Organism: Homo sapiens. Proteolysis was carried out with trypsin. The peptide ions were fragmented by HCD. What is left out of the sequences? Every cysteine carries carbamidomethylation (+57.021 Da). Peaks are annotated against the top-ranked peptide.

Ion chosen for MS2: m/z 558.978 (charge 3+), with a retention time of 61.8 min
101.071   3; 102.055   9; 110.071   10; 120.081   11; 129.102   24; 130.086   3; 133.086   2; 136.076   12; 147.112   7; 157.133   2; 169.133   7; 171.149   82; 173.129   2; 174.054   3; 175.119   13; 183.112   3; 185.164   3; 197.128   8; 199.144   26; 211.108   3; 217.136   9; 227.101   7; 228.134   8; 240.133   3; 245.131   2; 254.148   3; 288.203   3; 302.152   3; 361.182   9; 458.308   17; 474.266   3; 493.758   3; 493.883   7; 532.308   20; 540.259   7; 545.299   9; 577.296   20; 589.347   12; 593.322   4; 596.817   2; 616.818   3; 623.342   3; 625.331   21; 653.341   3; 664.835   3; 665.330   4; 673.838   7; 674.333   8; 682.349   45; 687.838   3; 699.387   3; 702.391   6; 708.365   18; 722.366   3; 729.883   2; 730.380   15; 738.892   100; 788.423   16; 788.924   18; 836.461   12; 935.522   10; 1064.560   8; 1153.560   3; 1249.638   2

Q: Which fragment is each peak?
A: immonium Q (101.071) | immonium E (102.055) | immonium Y (136.076) | a2+ (171.149) | y1+ (175.119) | b2+ (199.144) | IN internal (228.134) | y3+ (361.182) | y4+ (474.266) | y5+ (545.299) | y10++ (596.817) | y11-NH3++ (616.818) | y11++ (625.331) | y12-NH3++ (673.838) | y12++ (682.349) | y6+ (708.365) | y13-H2O++ (729.883) | y13-NH3++ (730.380) | y13++ (738.892) | y14++ (788.423) | y14++ isotope (788.924) | y7+ (836.461) | y8+ (935.522) | y9+ (1064.560) | y11+ (1249.638)

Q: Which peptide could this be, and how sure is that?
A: VVINGQEVKYALGER (99%)